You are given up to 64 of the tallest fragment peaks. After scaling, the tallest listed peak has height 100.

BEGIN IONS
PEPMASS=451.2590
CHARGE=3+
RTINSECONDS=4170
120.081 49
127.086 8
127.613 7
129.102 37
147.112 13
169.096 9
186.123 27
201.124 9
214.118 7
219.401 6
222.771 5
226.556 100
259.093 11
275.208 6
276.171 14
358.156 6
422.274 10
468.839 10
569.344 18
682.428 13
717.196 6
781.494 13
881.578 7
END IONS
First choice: NVEEVVLFFKK [confident]
PTMs: none | Formula: C65H102N14O17 | Precursor mass error: +0.3 ppm | From protein: Coatomer subunit beta (FOMPIDRAFT_1159068, S8FZ77)
Peak identities: 147.11 y1+ | 275.21 y2+ | 422.27 y3+ | 569.34 y4+ | 682.43 y5+ | 781.49 y6+ | 214.12 b2+ | 129.10 y1-H2O+ | 186.12 a2+ | 259.09 internal-EE | 276.17 internal-FK | 120.08 imm F

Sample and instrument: The origin of the sample is Fomitopsis pinicola. Digested with trypsin. Measured on Orbitrap Exploris 480.